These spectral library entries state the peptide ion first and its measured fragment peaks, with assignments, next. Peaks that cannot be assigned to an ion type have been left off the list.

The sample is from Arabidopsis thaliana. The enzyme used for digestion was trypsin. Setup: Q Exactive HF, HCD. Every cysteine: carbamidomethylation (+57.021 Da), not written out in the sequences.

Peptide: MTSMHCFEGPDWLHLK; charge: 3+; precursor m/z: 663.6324
> 104.053; 100 imm. M
> 110.072; 89 imm. H
> 120.081; 44 imm. F
> 127.086; 18 internal GP-CO
> 129.102; 39 y1-H2O
> 130.086; 30 y1-NH3
> 147.113; 52 y1
> 155.081; 16 internal GP
> 159.091; 31 imm. W
> 205.100; 75 a2
> 213.087; 15 internal PD
> 233.096; 48 b2
> 251.150; 34 internal LH
> 260.197; 55 y2
> 270.108; 39 internal GPD
> 298.097; 15 internal HC
> 302.112; 29 b3-H2O
> 356.140; 19 internal SMH
> 397.256; 72 y3
> 454.752; 61 y7++
> 483.268; 42 y8++
> 510.341; 38 y4
> 696.421; 43 y5
> 769.868; 32 y12++
> 770.363; 38 y12++ isotope
> 811.450; 42 y6
> 878.901; 46 y14++
> 895.332; 15 b7
> 908.503; 39 y7
> 929.428; 55 y15++
> 965.521; 63 y8
> 1024.368; 15 b8
> 1081.386; 23 b9
> 1094.557; 15 y9
> 1241.619; 21 y10
> 1401.652; 16 y11
Reliability: firm, 99%

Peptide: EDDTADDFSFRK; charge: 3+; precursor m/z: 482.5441
> 102.055; 42 a1
> 120.081; 50 imm. F
> 129.102; 100 y1-H2O
> 130.086; 44 y1-NH3
> 147.113; 72 y1
> 217.082; 37 a2
> 227.067; 57 b2-H2O
> 245.076; 11 b2
> 332.108; 15 a3
> 342.092; 11 b3-H2O
> 342.695; 39 y5++
> 400.209; 35 y6++
> 443.145; 29 b4-H2O
> 450.281; 33 y3
> 457.721; 47 y7++
> 493.241; 98 y8++
> 537.317; 69 y4
> 543.763; 55 y9++
> 684.379; 39 y5
> 799.406; 38 y6
> 914.435; 31 y7
Reliability: firm, 99%